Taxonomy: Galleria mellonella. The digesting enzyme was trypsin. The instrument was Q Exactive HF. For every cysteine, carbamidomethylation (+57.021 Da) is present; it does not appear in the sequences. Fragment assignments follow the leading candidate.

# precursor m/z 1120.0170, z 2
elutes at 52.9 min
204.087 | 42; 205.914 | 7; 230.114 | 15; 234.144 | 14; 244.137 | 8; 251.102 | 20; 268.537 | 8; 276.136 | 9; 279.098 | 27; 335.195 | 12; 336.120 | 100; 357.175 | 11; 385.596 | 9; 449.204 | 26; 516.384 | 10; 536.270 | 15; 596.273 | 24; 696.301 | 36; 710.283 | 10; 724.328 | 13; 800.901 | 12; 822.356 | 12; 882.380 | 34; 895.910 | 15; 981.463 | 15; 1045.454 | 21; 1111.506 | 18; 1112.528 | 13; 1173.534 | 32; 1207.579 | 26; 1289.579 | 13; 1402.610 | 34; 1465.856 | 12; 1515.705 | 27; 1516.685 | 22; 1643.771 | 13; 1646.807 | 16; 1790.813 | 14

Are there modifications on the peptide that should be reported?
No, nothing to report.

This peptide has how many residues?
Peptide length = 18 residues.

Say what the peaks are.
336.12 b3, 696.30 y6, 882.38 y7, 1402.61 y11, 1173.53 y9, 1515.71 y12, 279.10 b2, 449.20 b4, 596.27 b5, 1045.45 y8, 251.10 a2, 1111.51 p-NH3++, 536.27 y5, 895.91 b14++, 1790.81 b14, 234.14 y2, 724.33 b6, 1643.77 y13, 335.20 y3, 276.14 int FQ

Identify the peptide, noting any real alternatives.
DYGLFQINDKYWCSNTSK
How sure: 99%
Not ruled out: -

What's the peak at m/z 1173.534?
m/z 1173.534 is due to y9, that is, the last 9 residues (KYWCSNTSK), charge 1+.

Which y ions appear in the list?
y2, y3, y5, y6, y7, y8, y9, y11, y12 and y13.

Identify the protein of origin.
Lysozyme (P82174), residues 50 to 67; it is shared, with other genes numbering 1.